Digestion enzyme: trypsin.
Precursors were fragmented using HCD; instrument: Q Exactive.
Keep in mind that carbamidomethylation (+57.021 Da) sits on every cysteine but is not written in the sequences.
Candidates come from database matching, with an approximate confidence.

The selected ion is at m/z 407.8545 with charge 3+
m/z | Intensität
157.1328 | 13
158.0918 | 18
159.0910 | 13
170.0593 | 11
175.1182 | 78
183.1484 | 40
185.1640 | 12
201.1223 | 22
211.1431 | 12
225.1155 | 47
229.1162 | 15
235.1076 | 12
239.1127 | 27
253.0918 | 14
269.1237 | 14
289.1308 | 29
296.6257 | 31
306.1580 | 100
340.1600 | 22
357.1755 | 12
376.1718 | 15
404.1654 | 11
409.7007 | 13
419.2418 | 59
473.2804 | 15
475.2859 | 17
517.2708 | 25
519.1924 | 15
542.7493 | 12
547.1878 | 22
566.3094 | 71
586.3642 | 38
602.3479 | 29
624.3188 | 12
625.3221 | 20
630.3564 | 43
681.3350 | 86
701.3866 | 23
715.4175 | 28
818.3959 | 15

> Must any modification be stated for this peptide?
Yes, list oxidation on M1.

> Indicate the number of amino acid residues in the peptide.
It has 10 residues.

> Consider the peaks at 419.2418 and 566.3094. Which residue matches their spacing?
Measured gap 147.0676 versus residue mass 147.0684: a match to phenylalanine (F).

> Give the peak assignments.
y1-NH3 158.0918, y1 175.1182, internal-HD 253.0918, b3-CH4SO 269.1237, y2-NH3 289.1308, y2 306.1580, b4-CH4SO 340.1600, y6²⁺ 409.7007, y3 419.2418, y4 566.3094, y5 681.3350, y6 818.3959

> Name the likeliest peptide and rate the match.
M(+15.99)ANAHDFIMR (prob. 99%)

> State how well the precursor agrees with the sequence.
Referenced to the computed m/z of 407.8550, the error is -1.1 ppm.

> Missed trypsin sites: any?
There are none.

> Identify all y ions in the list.
y1, y2, y3, y4, y5 and y6.

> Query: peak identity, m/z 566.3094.
m/z 566.3094 is identified as y4, representing the last 4 residues (FIMR), charge 1+.